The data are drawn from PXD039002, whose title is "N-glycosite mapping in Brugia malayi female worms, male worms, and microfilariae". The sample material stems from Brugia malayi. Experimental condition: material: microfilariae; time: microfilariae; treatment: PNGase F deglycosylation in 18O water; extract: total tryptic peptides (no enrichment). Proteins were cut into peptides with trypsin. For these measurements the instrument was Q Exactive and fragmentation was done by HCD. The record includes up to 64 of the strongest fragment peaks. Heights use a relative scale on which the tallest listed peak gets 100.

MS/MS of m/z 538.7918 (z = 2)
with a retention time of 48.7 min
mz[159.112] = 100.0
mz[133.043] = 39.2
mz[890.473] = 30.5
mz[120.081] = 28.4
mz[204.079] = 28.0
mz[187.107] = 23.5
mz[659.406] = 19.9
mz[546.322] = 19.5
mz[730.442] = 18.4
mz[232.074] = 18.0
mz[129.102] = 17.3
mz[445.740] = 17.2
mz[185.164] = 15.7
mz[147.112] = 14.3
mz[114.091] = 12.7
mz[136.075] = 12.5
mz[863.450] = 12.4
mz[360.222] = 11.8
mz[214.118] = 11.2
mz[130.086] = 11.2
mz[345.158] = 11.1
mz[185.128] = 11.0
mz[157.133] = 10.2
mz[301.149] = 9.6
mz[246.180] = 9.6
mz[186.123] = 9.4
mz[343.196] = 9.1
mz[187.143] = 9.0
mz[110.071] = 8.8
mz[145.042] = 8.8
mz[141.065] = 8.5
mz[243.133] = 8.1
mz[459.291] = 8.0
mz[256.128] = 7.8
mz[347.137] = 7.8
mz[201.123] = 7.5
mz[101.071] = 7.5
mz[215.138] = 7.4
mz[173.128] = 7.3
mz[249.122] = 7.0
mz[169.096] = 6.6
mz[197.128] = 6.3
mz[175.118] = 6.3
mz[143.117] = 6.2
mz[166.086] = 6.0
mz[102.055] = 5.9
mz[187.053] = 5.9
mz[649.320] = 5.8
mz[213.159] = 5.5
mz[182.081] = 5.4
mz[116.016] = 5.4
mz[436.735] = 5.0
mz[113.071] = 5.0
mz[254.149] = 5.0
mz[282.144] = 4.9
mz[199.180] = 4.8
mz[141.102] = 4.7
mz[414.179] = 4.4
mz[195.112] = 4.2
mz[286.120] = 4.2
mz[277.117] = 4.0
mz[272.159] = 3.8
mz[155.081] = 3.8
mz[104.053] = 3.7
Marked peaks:
y1 +K	147.112
y2 +V	246.180
y3 +N	360.222
y4 +V	459.291
y5 +S	546.322
y6 +L	659.406
y7 +A	730.442
y8 +C[+57.0215]	890.473
y8(2+)	445.740
b2 +SV	187.107
b3 +C[+57.0215]	347.137
y1-H2O	129.102
y1-NH3	130.086
y3-NH3	343.196
y8-H2O(2+)	436.735
b2-H2O	169.096
a2	159.112
int(AL-CO)	157.133
int(LS-CO)	173.128
int(AL)	185.128
int(VN-CO)	186.123
int(LS)	201.123
int(C[+57.0215]A-CO)	204.079
int(VN)	214.118
int(C[+57.0215]A)	232.074
int(ALS-H2O)	254.149
int(ALS)	272.159
int(SVN)	301.149
int(C[+57.0215]AL)	345.158
Imm-C(cam)	133.043
Possible peptides:
  SVC[+57.0215]ALSVNVK [99%]
PTMs: carbamidomethylation on C3; Chemical formula: C45H81N13O15S; Monoisotopic mass: 1075.5696 Da; Intensity explained: 66%; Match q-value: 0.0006; Protein match: L-lactate dehydrogenase (Bma-ldh-1, A0A0I9N7Y1); Position in protein: 288-297; Precursor neutral mass: 1075.569 Da; Stretches of unproven order: S1-V2